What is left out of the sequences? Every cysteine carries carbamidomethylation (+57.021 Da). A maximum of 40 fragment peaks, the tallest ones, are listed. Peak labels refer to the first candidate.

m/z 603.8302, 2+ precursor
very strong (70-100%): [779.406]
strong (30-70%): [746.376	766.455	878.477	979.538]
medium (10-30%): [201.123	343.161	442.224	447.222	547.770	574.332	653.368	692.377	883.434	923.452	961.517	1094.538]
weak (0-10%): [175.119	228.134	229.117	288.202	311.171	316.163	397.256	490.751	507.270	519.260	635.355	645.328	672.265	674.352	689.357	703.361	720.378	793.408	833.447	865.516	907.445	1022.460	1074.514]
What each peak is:
y1 175.12
y2 288.20
y6 692.38
y7 779.41
y8 878.48
b2 228.13
y9-H2O 961.52
b3-H2O 311.17
internal TV 201.12
Candidates, best first:
1. LNTVSSSVMIR [secure, 99%]
Mods: none
Formula: C50H91N15O17S
Calculated monoisotopic mass: 1205.6438 Da
Mass error: +1.7 ppm
Explained intensity: 32%
Precursor neutral mass: 1205.646 Da
Order taken from the database: L1-N2, S6-M9

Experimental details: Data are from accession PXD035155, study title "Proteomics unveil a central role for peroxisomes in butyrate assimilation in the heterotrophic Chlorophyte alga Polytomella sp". Sample origin: Polytomella sp. SAG 198.80. Experimental condition: strain: SAG 198.80; material: cells; medium: HBP medium with butyrate (1 gC/L); time: exponential growth phase. Proteolytic enzyme: trypsin. MS used: Q Exactive HF.